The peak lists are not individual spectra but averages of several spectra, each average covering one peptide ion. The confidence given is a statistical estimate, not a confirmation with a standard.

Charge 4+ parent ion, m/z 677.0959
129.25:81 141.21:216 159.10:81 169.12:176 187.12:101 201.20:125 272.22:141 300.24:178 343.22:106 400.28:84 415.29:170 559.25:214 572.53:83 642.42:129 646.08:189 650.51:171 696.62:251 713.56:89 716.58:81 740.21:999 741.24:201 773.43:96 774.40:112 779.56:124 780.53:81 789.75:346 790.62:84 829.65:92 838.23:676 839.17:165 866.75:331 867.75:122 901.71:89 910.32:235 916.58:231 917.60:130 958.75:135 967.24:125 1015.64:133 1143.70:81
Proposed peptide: LWDLNMNSGPVSTFQVHEHLRPK 99%
Elemental formula: C121H185N35O34S
Intensity explained: 73%
Order not fixed by the main ion series: L1-W2, L4-N5, H19-L20, R21-K23
Identified fragments:
129.25 81 y1-H2O+
141.21 216 ?
159.10 81 imm. W
169.12 176 ?
187.12 101 ?
201.20 125 ?
272.22 141 a2+
300.24 178 b2+
343.22 106 ?
400.28 84 y3+
415.29 170 b3+
559.25 214 y14+++
572.53 83 ?
642.42 129 b5+
646.08 189 y10++
650.51 171 y5+
696.62 251 y11++
713.56 89 ?
716.58 81 ?
740.21 999 y12++
741.24 201 ?
773.43 96 b6+
774.40 112 ?
779.56 124 y6+
780.53 81 y6+ isotope
789.75 346 y13++
790.62 84 ?
829.65 92 ?
838.23 676 y14++
839.17 165 ?
866.75 331 y15++
867.75 122 ?
901.71 89 ?
910.32 235 y16++
916.58 231 y7+
917.60 130 y7+ isotope
958.75 135 ?
967.24 125 y17++
1015.64 133 y8+
1143.70 81 y9+

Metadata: The sample comes from Zea mays. Frag. method: HCD. Fragment m/z values are accurate only to about 0.5.